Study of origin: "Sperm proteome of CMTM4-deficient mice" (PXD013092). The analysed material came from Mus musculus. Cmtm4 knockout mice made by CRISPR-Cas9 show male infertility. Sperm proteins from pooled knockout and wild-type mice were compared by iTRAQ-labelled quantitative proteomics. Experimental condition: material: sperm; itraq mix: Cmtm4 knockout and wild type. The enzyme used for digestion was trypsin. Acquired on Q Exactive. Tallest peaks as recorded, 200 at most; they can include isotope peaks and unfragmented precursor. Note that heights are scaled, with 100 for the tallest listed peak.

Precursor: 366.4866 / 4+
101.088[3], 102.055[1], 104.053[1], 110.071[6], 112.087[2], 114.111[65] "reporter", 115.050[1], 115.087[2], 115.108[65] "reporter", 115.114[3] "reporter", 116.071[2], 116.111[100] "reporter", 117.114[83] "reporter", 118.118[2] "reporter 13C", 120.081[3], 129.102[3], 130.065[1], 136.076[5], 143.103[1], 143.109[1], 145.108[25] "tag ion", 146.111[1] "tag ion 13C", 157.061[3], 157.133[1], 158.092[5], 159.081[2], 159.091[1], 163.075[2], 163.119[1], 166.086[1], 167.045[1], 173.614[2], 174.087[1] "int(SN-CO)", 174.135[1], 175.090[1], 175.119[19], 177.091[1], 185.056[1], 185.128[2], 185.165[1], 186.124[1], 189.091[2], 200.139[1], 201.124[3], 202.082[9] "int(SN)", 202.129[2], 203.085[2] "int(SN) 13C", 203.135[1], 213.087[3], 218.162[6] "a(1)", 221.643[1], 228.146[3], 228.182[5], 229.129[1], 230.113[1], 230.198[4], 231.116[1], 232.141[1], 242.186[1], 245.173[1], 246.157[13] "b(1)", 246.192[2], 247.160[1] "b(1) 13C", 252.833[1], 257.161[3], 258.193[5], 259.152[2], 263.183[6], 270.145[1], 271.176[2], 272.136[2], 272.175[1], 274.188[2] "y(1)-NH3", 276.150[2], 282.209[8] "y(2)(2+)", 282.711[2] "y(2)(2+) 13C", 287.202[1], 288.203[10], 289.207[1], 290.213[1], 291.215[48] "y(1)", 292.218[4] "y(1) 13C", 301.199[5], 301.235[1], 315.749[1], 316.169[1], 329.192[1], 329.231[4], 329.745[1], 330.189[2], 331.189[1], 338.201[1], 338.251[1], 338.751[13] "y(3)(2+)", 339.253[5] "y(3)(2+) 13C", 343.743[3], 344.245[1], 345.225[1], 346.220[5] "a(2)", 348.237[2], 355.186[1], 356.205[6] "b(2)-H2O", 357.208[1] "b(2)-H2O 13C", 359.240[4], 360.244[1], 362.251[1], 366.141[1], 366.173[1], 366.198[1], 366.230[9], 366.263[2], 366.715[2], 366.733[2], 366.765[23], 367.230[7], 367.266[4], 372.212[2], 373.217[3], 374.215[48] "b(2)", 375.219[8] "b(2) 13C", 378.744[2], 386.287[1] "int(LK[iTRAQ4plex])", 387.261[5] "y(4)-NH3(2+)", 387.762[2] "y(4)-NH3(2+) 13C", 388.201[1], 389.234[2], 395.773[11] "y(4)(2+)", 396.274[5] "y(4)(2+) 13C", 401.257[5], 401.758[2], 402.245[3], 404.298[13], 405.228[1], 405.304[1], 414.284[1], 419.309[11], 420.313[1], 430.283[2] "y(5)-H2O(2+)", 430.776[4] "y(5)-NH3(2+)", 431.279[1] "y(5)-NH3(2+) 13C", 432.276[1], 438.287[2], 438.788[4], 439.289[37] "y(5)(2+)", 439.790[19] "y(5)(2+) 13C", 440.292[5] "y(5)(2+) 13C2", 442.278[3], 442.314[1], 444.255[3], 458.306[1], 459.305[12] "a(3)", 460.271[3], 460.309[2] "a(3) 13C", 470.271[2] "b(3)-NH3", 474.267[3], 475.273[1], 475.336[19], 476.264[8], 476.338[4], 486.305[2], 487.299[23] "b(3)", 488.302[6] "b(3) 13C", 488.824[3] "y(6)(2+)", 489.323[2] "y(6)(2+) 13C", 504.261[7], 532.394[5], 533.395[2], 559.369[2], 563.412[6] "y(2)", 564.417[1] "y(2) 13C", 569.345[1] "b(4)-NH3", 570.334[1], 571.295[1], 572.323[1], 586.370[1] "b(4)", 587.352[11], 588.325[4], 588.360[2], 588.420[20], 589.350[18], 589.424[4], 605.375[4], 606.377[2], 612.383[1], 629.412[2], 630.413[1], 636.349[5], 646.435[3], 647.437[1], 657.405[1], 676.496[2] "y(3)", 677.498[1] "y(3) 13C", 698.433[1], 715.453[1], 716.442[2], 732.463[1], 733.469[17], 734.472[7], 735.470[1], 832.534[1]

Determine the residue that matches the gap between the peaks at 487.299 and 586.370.
The difference is 99.071, which corresponds to valine (V), residue mass 99.068.

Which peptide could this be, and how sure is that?
#1 [iTRAQ4plex]-TQLVSNLK[iTRAQ4plex]K[iTRAQ4plex] (prob. 0.99)